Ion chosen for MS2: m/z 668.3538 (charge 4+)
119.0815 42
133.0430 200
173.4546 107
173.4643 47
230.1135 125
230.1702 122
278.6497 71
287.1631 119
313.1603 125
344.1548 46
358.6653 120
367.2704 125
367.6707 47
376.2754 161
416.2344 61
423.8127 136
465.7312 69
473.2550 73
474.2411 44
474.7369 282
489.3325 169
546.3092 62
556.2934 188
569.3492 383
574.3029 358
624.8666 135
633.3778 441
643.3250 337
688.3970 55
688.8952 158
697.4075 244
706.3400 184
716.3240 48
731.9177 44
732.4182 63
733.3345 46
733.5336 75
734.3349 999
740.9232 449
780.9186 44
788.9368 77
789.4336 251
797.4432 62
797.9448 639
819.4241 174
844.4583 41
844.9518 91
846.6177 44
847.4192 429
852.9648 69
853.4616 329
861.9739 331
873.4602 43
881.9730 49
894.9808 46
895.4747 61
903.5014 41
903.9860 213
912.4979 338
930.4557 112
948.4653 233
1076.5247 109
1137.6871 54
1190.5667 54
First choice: (+229.16)-GEGTC(+57.02)ITQNSQQC(+57.02)MLK(+229.16)K(+229.16)
Est. probability: 99%
Chemical formula: C102[13C]12H195N28[15N]3O35S3
Theoretical neutral mass: 2669.3908 Da
Cleavages seen: 15 of 16
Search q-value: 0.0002
Source protein: Acrosomal protein SP-10 (ACRV1, P26436)
Species: Homo sapiens
Neutral mass: 2669.386 Da
Matched peaks: y1 376.2754, y2 733.5336, y2(2+) 367.2704, y3 846.6177, y3(2+) 423.8127, y4(2+) 489.3325, y5 1137.6871, y5(2+) 569.3492, y6(2+) 633.3778, y7(2+) 697.4075, y8(2+) 740.9232, y9(2+) 797.9448, y10(2+) 861.9739, y11(2+) 912.4979, b2 416.2344, b3 473.2550, b4 574.3029, b5 734.3349, b6 847.4192, b7 948.4653, b8 1076.5247, b9 1190.5667, y6-17(2+) 624.8666, y7-17(2+) 688.8952, y8-18(2+) 731.9177, y9-18(2+) 788.9368, y9-17(2+) 789.4336, y10-18(2+) 852.9648, y10-17(2+) 853.4616, y11-17(2+) 903.9860, b4-18 556.2934, b5-18 716.3240, b7-18 930.4557, a4 546.3092, a5 706.3400, a6 819.4241, internal TQ 230.1135, internal TQN 344.1548, C(cam) immonium 133.0430, tag ion 230.1702, y8-18(2+) 13C 732.4182

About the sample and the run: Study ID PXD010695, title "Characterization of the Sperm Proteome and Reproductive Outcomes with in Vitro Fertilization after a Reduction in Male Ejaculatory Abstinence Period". Sample species: Homo sapiens. Experimental condition: material: sperm from semen; clinical group: normal. Protease for the digest: trypsin. Run on Orbitrap Fusion, fragmented with HCD.